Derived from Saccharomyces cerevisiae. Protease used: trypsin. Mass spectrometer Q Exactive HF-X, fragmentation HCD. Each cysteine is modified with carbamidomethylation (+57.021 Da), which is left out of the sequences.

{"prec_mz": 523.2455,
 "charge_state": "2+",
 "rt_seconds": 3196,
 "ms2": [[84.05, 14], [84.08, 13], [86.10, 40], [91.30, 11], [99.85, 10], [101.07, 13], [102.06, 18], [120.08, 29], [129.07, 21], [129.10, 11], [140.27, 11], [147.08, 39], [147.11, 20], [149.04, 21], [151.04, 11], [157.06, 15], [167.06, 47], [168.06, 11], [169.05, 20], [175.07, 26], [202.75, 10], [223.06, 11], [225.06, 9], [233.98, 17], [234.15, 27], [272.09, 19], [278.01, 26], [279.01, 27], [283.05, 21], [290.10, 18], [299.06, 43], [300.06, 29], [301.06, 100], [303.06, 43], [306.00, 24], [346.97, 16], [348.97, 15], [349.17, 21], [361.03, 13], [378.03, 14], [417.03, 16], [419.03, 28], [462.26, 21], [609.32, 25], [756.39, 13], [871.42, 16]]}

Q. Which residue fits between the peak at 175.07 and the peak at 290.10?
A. A residue mass of 115.03, that of aspartate (D), matches the observed gap of 115.03.

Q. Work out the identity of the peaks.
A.
  84.08 imm. K-NH3
  86.10 imm. L/I
  120.08 imm. F
  129.10 y1-H2O
  147.08 a2
  147.11 y1
  157.06 b2-H2O
  175.07 b2
  234.15 y2
  272.09 b3-H2O
  290.10 b3
  349.17 y3
  462.26 y4
  609.32 y5
  756.39 y6
  871.42 y7

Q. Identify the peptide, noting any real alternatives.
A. SSDFFLDSK
ID confidence: 99%